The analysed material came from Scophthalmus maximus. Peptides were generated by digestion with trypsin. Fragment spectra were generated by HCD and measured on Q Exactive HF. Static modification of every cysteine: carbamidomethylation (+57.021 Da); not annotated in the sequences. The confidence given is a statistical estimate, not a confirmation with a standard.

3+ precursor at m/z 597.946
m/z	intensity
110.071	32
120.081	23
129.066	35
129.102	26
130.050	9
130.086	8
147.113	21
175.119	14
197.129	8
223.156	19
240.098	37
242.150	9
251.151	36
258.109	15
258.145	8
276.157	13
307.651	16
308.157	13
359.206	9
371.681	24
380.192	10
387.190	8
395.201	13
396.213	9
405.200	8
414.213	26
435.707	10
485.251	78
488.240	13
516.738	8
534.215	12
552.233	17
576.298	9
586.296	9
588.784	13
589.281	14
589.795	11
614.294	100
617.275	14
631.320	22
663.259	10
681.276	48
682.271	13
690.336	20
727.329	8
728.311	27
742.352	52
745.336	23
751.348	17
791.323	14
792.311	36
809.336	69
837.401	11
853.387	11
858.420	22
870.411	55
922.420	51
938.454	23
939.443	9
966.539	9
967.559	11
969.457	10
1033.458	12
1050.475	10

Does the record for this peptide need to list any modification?
Yes, it is modified: oxidation on M11.

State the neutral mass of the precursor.
In daltons, 1790.816, from (m/z − 1.00728) × 3.

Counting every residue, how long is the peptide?
Its length is 14 residues.

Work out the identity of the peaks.
614.294 is b5, 485.251 is b4, 809.336 is y6, 870.411 is b7, 742.352 is b6, 922.420 is y7, 681.276 is y5, 240.098 is internal EQ-H2O, 792.311 is y6-NH3, 251.151 is b2, 110.071 is immonium H, 129.102 is y1-H2O, 414.213 is b3, 371.681 is b6²⁺, 745.336 is y6-CH4SO, 858.420 is y7-CH4SO, 147.113 is y1, 223.156 is a2, 552.233 is y4, 307.651 is b5²⁺, 258.109 is internal EQ, 617.275 is y5-CH4SO, 791.323 is y6-H2O, 276.157 is y2, 1033.458 is y8-NH3, 853.387 is b7-NH3, 435.707 is b7²⁺, 1050.475 is y8, 663.259 is y5-H2O, 586.296 is a5, 242.150 is internal QL, 130.086 is y1-NH3, 387.190 is y3-H2O, 258.145 is y2-H2O, 405.200 is y3, 516.738 is y8-H2O²⁺

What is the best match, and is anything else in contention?
HLYAEQQLQEM(+15.99)EEK (0.99)

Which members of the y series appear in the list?
y1, y2, y3, y4, y5, y6, y7 and y8.

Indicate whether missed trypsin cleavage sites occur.
Missed sites: 0.